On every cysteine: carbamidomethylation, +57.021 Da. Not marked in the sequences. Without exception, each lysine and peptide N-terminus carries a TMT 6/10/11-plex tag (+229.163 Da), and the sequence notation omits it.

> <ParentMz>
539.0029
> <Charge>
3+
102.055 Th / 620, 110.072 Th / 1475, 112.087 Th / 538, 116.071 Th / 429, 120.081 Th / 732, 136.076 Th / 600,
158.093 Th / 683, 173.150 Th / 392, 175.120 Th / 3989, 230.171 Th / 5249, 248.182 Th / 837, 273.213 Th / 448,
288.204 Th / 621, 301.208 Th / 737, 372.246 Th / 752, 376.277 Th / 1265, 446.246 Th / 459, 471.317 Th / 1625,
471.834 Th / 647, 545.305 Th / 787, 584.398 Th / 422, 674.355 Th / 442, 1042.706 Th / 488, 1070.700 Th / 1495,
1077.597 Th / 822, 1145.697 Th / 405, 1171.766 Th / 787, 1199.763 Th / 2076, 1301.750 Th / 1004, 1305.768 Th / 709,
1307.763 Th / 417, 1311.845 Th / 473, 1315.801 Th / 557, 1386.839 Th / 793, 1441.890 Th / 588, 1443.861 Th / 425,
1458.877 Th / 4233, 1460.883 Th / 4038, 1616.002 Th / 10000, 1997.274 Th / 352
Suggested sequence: AAVLKEQLER, confident
Modifications: only the fixed ones
Calculated monoisotopic mass: 1613.9870 Da
Error: -0.1 ppm
Matched intensity: 35%
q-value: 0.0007
From protein: Serine/threonine-protein kinase Nek1 (NEK1, Q96PY6)
Residues: 616-625
Precursor neutral mass: 1613.987 Da
Order not shown by the fragments: Q7-L8
What each peak is:
230.171 intact tag
175.120 y1
471.317 b3
1070.700 b6
545.305 y4
372.246 b2
301.208 b1
158.093 y1-NH3
102.055 imm E
112.087 imm R-NH3
1042.706 a6
1311.845 b8
273.213 a1
674.355 y5
584.398 b4

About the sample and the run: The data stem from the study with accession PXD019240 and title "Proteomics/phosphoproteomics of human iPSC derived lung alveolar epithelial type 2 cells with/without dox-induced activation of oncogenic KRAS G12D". The sample originates from Homo sapiens. Conditions of this sample: strain: iPSC line with NKX2-1 GFP and SFTPC tdTomato reporters; material: iPSC-derived alveolar epithelial type 2 cells; genotype: doxycycline-inducible KRAS G12D in AAVS1; extract: whole proteome; tmt mix: doxycycline vs vehicle. The protein sample was treated with trypsin for digestion. The mass spectrometer was Q Exactive HF-X. Fragment peaks have been charge-reduced to 1+ wherever their charge could be determined.